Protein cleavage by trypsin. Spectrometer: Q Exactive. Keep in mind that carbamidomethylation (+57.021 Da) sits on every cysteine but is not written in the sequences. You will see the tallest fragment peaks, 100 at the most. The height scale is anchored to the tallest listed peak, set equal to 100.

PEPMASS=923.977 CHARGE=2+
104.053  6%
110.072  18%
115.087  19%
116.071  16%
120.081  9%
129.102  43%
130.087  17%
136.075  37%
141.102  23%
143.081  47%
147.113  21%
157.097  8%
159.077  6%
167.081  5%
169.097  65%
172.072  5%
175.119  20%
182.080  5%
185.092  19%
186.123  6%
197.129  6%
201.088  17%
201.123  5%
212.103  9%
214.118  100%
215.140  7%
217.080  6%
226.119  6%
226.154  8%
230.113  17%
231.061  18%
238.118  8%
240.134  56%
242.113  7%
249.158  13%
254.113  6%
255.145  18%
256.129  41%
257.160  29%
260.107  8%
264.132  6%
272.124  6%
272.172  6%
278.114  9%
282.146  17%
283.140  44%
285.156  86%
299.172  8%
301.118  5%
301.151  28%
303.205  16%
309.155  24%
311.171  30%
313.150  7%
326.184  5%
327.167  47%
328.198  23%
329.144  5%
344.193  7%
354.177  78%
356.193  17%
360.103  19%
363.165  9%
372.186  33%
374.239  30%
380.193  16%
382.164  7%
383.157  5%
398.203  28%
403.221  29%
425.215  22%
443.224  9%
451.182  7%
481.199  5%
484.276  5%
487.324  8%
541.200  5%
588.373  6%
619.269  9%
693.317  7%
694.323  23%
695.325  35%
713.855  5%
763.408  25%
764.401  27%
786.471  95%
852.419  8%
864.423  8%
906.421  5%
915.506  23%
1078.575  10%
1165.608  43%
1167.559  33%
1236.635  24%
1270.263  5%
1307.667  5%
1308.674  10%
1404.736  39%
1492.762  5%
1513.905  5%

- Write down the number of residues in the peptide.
  Residues: 20.

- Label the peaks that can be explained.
  115.087 = a2; 129.102 = y1-H2O; 130.087 = y1-NH3; 136.075 = imm(Y); 143.081 = b2; 147.113 = y1; 186.123 = a3; 212.103 = int AAS-H2O; 214.118 = b3; 230.113 = int AAS; 238.118 = int ASP-H2O; 240.134 = int PAA; 256.129 = int ASP; 257.160 = a4; 285.156 = b4; 301.151 = int AAAS; 303.205 = y3; 327.167 = int AASP; 328.198 = a5; 356.193 = b5; 374.239 = y4; 425.215 = b6-H2O; 443.224 = b6; 451.182 = int ASYE; 484.276 = int PTTIA; 487.324 = y5; 588.373 = y6; 619.269 = int PAASYE; 786.471 = y8; 915.506 = y9; 1078.575 = y10; 1165.608 = y11; 1236.635 = y12; 1307.667 = y13; 1404.736 = y14

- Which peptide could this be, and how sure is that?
  AAAAASPAASYEPTTIAGVK
Assignment confidence: confident, 99%

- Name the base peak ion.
  The peak at m/z 214.118 is assigned to b3, which represents the first 3 residues (AAA), charge 1+.

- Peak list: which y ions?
  y1, y3, y4, y5, y6, y8, y9, y10, y11, y12, y13 and y14.

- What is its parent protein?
  Cytochrome b-c1 complex subunit 2, mitochondrial (ucr-1, O60044), residues 29 to 48.